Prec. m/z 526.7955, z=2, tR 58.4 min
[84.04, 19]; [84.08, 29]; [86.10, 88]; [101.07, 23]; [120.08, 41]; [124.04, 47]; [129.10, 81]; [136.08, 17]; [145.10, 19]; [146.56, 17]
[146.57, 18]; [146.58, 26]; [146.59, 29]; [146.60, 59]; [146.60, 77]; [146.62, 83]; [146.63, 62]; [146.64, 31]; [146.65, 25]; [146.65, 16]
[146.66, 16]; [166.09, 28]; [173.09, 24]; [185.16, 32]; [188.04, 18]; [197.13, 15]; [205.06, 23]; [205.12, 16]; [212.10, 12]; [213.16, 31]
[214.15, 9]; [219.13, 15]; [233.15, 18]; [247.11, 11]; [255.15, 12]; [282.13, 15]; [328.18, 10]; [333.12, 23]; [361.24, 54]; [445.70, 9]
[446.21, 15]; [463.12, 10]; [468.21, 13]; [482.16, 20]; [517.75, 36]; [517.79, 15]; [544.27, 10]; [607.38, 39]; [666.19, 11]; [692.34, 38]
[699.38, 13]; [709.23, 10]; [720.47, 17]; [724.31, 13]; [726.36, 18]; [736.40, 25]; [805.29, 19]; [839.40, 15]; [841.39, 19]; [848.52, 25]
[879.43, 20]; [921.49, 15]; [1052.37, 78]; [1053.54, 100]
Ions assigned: {"233.15": "y2 +TL", "361.24": "y3 +K", "607.38": "y5 +FV", "720.47": "y6 +I", "848.52": "y7 +Q", "205.06": "b2 +GM(+15.99)", "333.12": "b3 +Q", "446.21": "b4 +I", "692.34": "b6 +FV", "921.49": "b8 +KT", "517.79": "parent-18^2", "84.04": "imm Q-17", "84.08": "imm K-17", "86.10": "imm L/I", "101.07": "imm Q", "120.08": "imm F"}
Likeliest peptide: GM(+15.99)QIFVKTL, 0.99
PTMs: oxidation on M2
Formula: C48H81N11O13S
Theoretical neutral mass: 1051.5736 Da
Matched intensity: 27%
Backbone bonds with an ion: 6 of 8
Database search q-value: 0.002
Neutral mass: 1051.576 Da
Residues whose order the peaks leave open: G1-M2, F5-V6

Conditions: organism=Homo sapiens. Recorded for this sample: run type: fraction series; strain: SK-N-MC expressing HLA-A*02:01; material: cells; health: Ewing sarcoma; treatment: untreated; extract: HLA class I peptides (bb7.2 immunoprecipitation); fraction: 8. Take into account that no protease digestion was applied to these peptides. Note that the instrument was Orbitrap Fusion.